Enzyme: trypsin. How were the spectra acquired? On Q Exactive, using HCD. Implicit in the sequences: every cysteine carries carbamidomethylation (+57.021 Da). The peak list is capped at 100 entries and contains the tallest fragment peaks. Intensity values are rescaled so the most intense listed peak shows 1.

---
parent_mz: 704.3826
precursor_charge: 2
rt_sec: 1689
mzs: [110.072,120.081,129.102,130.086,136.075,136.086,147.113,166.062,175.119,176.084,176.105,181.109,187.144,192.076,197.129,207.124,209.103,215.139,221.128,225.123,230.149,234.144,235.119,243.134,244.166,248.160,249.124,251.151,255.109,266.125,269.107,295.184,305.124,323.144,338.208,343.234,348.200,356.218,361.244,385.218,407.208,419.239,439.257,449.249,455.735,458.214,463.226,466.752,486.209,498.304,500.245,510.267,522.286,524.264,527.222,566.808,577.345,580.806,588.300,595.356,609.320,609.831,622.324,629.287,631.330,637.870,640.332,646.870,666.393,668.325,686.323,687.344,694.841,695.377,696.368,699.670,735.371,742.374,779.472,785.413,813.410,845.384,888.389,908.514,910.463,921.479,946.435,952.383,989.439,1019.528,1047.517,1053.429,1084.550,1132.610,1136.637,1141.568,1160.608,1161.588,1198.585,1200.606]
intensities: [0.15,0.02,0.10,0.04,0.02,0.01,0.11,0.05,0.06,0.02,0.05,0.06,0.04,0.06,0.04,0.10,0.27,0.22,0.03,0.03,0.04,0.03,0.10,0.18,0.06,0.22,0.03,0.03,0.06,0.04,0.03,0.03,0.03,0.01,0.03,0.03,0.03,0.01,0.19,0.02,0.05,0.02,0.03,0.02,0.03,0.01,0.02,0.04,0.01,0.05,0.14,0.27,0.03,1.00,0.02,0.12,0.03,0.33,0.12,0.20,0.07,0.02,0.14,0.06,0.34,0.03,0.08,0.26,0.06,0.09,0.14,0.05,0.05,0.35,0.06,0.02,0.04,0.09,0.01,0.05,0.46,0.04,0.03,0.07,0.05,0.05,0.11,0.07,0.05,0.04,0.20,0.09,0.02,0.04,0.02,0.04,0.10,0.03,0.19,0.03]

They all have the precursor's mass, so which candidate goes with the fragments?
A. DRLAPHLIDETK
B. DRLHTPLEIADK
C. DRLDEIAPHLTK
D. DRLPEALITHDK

Candidate C, DRLDEIAPHLTK. b and y ions with a match: 8 for A, 6 for B, 23 for C and 7 for D.

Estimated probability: 99%
Peak labels:
147.11,y1
248.16,y2
361.24,y3
498.30,y4
595.36,y5
666.39,y6
779.47,y7
908.51,y8
1136.64,y10
646.87,y11++
385.22,b3
500.25,b4
629.29,b5
742.37,b6
813.41,b7
407.21,b7++
910.46,b8
455.74,b8++
1047.52,b9
524.26,b9++
1160.61,b10
580.81,b10++
631.33,b11++
129.10,y1-H2O
130.09,y1-NH3
230.15,y2-H2O
343.23,y3-H2O
577.35,y5-H2O
637.87,y11-H2O++
255.11,b2-NH3
622.32,b11-H2O++
785.41,a7
1019.53,a9
1132.61,a10
695.38,precursor-H2O++
187.14,int. LT-CO
197.13,int. LT-H2O
207.12,int. PH-CO
215.14,int. LT
235.12,int. PH
251.15,int. HL
348.20,int. PHL
419.24,int. IAPH
449.25,int. PHLT
110.07,immonium H
Probably mixed in: ELITGCM(ox)PQESK (2+), giving y2 234.14, b2 243.13, b3 356.22, y5 588.30, y8 952.38, y9 1053.43